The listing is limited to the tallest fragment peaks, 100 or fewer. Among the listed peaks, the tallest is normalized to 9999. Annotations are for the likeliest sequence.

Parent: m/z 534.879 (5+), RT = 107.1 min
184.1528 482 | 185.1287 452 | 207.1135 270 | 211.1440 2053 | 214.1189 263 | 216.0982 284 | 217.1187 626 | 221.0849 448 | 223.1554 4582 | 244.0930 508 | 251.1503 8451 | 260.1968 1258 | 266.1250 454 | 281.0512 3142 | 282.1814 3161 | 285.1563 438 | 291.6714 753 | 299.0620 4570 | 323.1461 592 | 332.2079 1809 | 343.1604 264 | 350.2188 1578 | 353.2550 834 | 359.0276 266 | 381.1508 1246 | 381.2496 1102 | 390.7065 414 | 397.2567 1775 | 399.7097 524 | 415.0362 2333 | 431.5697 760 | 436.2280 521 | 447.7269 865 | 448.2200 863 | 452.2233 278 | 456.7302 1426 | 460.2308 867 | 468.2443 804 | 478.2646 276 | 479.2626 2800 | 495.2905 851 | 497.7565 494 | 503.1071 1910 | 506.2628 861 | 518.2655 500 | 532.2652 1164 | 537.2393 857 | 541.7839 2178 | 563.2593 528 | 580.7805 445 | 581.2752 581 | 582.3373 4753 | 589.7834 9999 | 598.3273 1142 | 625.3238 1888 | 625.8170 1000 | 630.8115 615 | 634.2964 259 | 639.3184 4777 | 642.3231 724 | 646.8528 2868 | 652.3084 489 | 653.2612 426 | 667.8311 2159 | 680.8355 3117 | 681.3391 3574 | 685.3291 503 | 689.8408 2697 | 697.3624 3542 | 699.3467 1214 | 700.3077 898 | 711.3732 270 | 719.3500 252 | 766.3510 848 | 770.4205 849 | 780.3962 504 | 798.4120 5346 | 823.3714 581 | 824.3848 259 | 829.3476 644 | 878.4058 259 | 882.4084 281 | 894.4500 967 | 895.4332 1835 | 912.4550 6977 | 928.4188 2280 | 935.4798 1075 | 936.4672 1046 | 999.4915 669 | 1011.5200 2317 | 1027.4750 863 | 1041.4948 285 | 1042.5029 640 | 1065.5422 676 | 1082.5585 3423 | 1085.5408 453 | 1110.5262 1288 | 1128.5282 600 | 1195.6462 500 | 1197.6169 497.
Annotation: y2 = 260.1968; y3 = 397.2567; y5 = 582.3373; y5++ = 291.6714; y6 = 697.3624; y8 = 912.4550; y8++ = 456.7302; y9 = 1011.5200; y9++ = 506.2628; y10 = 1082.5585; y10++ = 541.7839; y11 = 1195.6462; y11++ = 598.3273; y12++ = 646.8528; y12+++ = 431.5697; b2 = 251.1503; b3 = 350.2188; b4 = 479.2626; b5 = 642.3231; b6 = 699.3467; b7 = 798.4120; b7++ = 399.7097; b8 = 935.4798; b8++ = 468.2443; b9++ = 532.2652; b10++ = 589.7834; b11++ = 639.3184; b12++ = 689.8408; b12+++ = 460.2308; y8-H2O = 894.4500; y8-NH3 = 895.4332; y8-H2O++ = 447.7269; y8-NH3++ = 448.2200; y9-NH3++ = 497.7565; y10-NH3 = 1065.5422; b3-H2O = 332.2079; b6-H2O = 681.3391; b7-H2O = 780.3962; b7-H2O++ = 390.7065; b10-H2O++ = 580.7805; b10-NH3++ = 581.2752; b11-NH3++ = 630.8115; b12-H2O++ = 680.8355; a2 = 223.1554; a7 = 770.4205; internal IA = 185.1287; internal PI = 211.1440; internal VN = 214.1189; internal NT = 216.0982; internal QD = 244.0930; internal HQ = 266.1250; internal PIA = 282.1814; internal AVN = 285.1563; internal GQH = 323.1461; internal QDV = 343.1604; internal HQD = 381.1508; internal PIAV = 381.2496; internal GQHL = 436.2280; internal PIAVN = 495.2905
Possible sequences: {"HLVEYGVHQDVTPIAVNTDGQHLK": "99%"}
Modified residues: none
Elemental formula: C118H184N34O37
Calculated mass: 2669.3562 Da
Explained intensity: 75%
Bonds covered: 19 of 23
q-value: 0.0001
Protein: Cell division protein FtsZ (ftsZ, A0A1Q2RL55)
Protein's organism: Helicobacter pylori
Neutral mass: 2669.359 Da
Stretches of unproven order: H1-L2, N17-T18, G20-Q21, L23-K24

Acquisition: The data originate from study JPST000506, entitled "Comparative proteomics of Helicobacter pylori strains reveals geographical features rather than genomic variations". Recorded for this sample: organism: Helicobacter pylori. The digest was prepared with trypsin.